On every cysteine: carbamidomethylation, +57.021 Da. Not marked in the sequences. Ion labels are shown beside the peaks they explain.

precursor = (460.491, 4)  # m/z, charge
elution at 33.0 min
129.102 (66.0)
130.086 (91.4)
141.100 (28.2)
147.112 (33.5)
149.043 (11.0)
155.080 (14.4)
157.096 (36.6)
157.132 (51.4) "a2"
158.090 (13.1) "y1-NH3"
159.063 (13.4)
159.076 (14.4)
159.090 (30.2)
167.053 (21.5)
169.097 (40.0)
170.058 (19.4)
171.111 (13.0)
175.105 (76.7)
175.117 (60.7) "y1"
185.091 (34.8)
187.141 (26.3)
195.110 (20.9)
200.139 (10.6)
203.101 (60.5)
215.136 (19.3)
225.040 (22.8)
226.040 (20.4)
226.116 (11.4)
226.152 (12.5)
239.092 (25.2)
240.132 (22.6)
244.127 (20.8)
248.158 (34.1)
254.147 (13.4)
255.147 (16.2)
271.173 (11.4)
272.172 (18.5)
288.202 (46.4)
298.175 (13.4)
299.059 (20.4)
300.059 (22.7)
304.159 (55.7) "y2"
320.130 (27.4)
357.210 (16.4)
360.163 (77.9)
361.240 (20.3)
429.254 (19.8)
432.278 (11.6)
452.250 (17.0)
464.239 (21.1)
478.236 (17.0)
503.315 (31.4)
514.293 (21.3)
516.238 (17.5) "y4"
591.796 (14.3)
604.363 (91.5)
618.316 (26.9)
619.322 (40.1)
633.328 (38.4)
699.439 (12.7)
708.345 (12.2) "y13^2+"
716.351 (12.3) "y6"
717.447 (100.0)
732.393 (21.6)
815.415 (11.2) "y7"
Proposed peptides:
- AIPAAPGAHHTVLSPDER [highly likely]
Mods: none
Theoretical neutral mass: 1837.9435 Da
Backbone bonds with an ion: 6 of 17
Source protein: YncE family protein (NITMOv2_1877, A0A0K2GCH2)
Observed mass: 1837.935 Da

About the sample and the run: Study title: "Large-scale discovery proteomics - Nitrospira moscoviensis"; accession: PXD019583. Sample origin: Nitrospira moscoviensis. Experimental condition: run type: fraction series; strain: M-1; genome: NZ_CP011801.1; material: cells; medium: NOB mineral salts medium with nitrite; setting: membrane bioreactor, steady state; extract: soluble protein fraction, high pH reversed-phase fractionated; fraction: high pH fraction 4. Protease: trypsin. Acquisition was done on Q Exactive.